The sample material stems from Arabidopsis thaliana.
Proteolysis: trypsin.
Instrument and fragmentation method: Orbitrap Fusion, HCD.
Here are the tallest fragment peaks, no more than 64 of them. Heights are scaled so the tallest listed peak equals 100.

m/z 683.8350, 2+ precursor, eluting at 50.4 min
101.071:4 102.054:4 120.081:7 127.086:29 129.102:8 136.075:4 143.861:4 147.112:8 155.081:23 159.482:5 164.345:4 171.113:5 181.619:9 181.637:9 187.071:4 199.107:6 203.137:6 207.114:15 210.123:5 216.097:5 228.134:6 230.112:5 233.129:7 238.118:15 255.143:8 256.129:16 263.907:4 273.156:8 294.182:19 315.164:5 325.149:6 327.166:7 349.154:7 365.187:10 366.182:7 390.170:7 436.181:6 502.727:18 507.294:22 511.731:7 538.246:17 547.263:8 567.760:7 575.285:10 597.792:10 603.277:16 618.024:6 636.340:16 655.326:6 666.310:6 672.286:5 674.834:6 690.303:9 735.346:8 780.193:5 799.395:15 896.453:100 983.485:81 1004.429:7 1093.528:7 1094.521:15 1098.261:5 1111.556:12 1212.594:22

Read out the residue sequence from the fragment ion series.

A neutral mass of 1365.655 Da follows from the precursor at m/z 683.8350 with charge 2+.

y ladder, read from the C-terminal end, beginning with water plus a proton (19.018):
y1 147.112: +128.094 = K
y2 294.182: +147.070 = F
y? 507.294: +213.112 = a gap, perhaps G + R, or N + V
y? 636.340: +129.046 = E
y? 799.395: +163.055 = Y
y? 896.453: +97.058 = P
y? 983.485: +87.032 = S
y? 1111.556: +128.071 = Q
y? 1212.594: +101.038 = T
Last y ion to MH+: 154.07 = a gap, perhaps G + P

Stepping through the b ions from the N-terminus, beginning from a proton (1.007):
b2 155.081: +154.074 = a gap, perhaps G + P
b3 256.129: +101.048 = T

These singly charged ions give only part of the sequence: <gap 154.074>TQSPYE<gap 213.112>FK.

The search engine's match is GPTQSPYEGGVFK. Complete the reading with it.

GP weighs 154.074, for the gap of 154.074.
GGV weighs 213.111, for the gap of 213.112.
Whole peptide: calculated 1365.656 Da, measured 1365.655.

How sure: almost certain, 99%
Assigned peaks: 101.071 = Q immonium; 102.054 = E immonium; 120.081 = F immonium; 127.086 = a2; 129.102 = y1-H2O; 136.075 = Y immonium; 147.112 = y1; 155.081 = b2; 171.113 = PT-CO internal; 187.071 = EG internal; 199.107 = PT internal; 216.097 = QS internal; 228.134 = a3; 230.112 = TQ internal; 238.118 = b3-H2O; 256.129 = b3; 294.182 = y2; 327.166 = PTQ internal; 366.182 = b4-H2O; 507.294 = y5; 597.792 = y11-H2O++; 603.277 = PYEGGV internal; 636.340 = y6; 655.326 = y12++; 674.834 = parent-H2O++; 799.395 = y7; 896.453 = y8; 983.485 = y9; 1093.528 = y10-H2O; 1094.521 = y10-NH3; 1111.556 = y10; 1212.594 = y11